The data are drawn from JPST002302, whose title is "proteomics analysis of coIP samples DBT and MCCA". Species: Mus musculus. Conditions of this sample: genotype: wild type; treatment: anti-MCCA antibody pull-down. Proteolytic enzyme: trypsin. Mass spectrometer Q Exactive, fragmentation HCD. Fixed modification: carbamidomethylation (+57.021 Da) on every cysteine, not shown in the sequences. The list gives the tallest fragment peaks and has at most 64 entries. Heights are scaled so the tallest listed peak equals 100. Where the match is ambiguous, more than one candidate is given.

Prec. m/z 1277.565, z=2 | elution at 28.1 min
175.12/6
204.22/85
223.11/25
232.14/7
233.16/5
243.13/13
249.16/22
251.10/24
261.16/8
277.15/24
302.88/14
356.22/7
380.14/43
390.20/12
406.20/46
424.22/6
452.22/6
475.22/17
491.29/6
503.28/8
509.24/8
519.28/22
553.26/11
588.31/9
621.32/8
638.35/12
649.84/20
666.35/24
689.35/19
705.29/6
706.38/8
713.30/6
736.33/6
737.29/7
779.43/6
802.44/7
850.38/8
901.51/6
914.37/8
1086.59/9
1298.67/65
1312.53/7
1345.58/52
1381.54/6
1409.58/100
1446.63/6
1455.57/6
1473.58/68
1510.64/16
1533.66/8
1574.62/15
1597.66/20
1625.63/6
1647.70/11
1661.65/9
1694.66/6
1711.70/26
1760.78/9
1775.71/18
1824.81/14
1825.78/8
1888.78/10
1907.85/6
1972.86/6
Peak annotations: 1409.58: y17-CH4SO, 1473.58: y17, 406.20: b3, 1711.70: y20-CH4SO, 277.15: b2, 666.35: b5, 519.28: b4, 249.16: a2, 1597.66: y19-CH4SO, 1775.71: y20, 1510.64: y18-CH4SO, 1574.62: y18, 1824.81: b19-NH3, 390.20: int. ELF, 638.35: a5, 1888.78: y21, 1661.65: y19, 914.37: y10, 850.38: y10-CH4SO, 509.24: y5, 503.28: int. IELF, 1312.53: y16-CH4SO, 232.14: y2, 737.29: y17^2, 356.22: int. IEL, 705.29: y17-CH4SO^2, 452.22: y4, 779.43: b6, 713.30: y7, 175.12: y1, 491.29: a4, 1455.57: y17-H2O, 736.33: y8-CH4SO
Proposed peptides:
1. YIELFLNSTPGGGSGM(ox)GGSGM(ox)GGYGR: confident
Mods: oxidation on M16 and oxidation on M21 | Elemental formula: C108H164N30O38S2 | Theoretical neutral mass: 2553.1264 Da | Matched intensity: 52% | Bonds covered: 14 of 25 | Protein: Heterogeneous nuclear ribonucleoprotein H3 (Hnrnph3, D3Z3N4) | Measured neutral mass: 2553.115 Da | Order not shown by the fragments: Y1-I2, P10-M16, G17-S19, G20-M21, G23-Y24